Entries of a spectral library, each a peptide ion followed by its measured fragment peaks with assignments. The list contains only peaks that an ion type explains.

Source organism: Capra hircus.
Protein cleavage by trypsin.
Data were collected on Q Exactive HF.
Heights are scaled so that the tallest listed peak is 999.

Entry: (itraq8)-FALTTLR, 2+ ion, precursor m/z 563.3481
158.093:226 [y1-NH3]
175.119:999 [y1]
271.176:201 [y2-NH3]
389.251:155 [y3]
424.283:149 [a1]
452.273:475 [b1]
490.300:250 [y4]
523.315:489 [b2]
603.382:199 [y5]
636.399:200 [b3]
674.422:535 [y6]
719.440:167 [b4-H2O]
Assignment confidence: very high

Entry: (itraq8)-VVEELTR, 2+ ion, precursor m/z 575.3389
102.055:250 [Imm-E]
158.092:241 [y1-NH3]
175.119:999 [y1]
259.140:296 [y2-NH3]
276.167:188 [y2]
358.162:209 [internal-VEE]
389.250:403 [y3]
404.277:829 [b1]
503.344:307 [b2]
518.293:530 [y4]
632.387:329 [b3]
647.336:441 [y5]
746.404:914 [y6]
761.431:460 [b4]
Assignment confidence: very high

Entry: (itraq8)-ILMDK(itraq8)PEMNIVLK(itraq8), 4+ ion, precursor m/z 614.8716
104.053:307 [Imm-M]
199.108:135 [internal-PE-CO]
227.103:340 [internal-PE]
305.209:377 [cleaved tag]
390.299:100 [a1]
418.292:745 [b1]
451.314:832 [y1]
472.186:217 [internal-PEMN]
531.380:347 [b2]
564.398:826 [y2]
605.375:999 [b5^2]
662.423:92 [b3]
663.465:269 [y3]
718.421:420 [b7^2]
777.446:367 [b4]
783.942:98 [b8^2]
840.962:632 [b9^2]
Assignment confidence: very high

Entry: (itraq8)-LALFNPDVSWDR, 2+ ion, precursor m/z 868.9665
175.119:999 [y1]
212.103:158 [internal-NP]
213.087:158 [internal-PD]
273.122:162 [y2-NH3]
305.210:224 [cleaved tag]
418.292:777 [b1]
489.331:592 [b2]
602.411:199 [b3]
662.327:887 [y5]
863.534:176 [b5]
874.414:267 [y7]
988.463:193 [y8]
1135.515:416 [y9]
1319.636:568 [y11]
Assignment confidence: very high

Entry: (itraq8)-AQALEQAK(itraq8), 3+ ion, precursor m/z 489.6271
101.071:355 [Imm-Q]
102.055:235 [Imm-E]
305.208:224 [cleaved tag]
376.246:666 [b1]
451.313:492 [y1]
476.310:91 [a2]
504.303:845 [b2]
522.352:236 [y2]
547.340:155 [a3]
575.341:999 [b3]
633.383:119 [y3-NH3]
688.427:184 [b4]
817.462:90 [b5]
Assignment confidence: very high

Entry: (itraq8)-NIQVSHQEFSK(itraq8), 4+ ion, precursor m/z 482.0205
101.071:202 [Imm-Q]
110.071:687 [Imm-H]
305.208:136 [cleaved tag]
419.251:999 [b1]
451.315:265 [y1]
532.334:178 [b2]
538.348:191 [y2]
642.362:89 [precursor^3]
685.417:88 [y3]
814.459:88 [y4]
Assignment confidence: very high